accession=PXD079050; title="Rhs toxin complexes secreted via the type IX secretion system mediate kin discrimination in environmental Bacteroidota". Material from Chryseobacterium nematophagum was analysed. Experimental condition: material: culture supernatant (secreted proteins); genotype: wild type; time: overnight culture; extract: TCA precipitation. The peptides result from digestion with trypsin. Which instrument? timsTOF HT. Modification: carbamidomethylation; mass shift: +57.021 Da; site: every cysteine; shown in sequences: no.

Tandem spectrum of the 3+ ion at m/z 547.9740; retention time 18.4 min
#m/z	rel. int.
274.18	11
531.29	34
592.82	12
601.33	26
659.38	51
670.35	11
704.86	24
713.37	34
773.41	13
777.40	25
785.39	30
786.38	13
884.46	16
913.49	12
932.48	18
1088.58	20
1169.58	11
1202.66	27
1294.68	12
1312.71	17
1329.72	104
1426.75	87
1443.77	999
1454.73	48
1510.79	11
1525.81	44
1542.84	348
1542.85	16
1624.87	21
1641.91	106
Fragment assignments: y2 274.18, y4 531.29, y10-NH3 2+ 592.82, y10 2+ 601.33, y5 659.38, y12-H2O 2+ 713.37, y8 932.48, y9 1088.58, y11-NH3 1312.71, y11 1329.72, y12-NH3 1426.75, y12 1443.77, y13-NH3 1525.81, y13 1542.84, precursor 1641.91
Possible peptides:
- VVNQIRGTN[Deamidated]KQEVR (prob. 0.95)
Elemental formula: C68H120N24O23
Monoisotopic mass: 1640.8958 Da
Error: +2.6 ppm
Bonds covered: 9 of 13
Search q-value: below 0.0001
Source protein: T9SS C-terminal target domain-containing protein (D1632_04965, A0A3M7LFJ5)
Measured neutral mass: 1640.900 Da
Residues whose order the peaks leave open: G7-N9, Q11-E12, V13-R14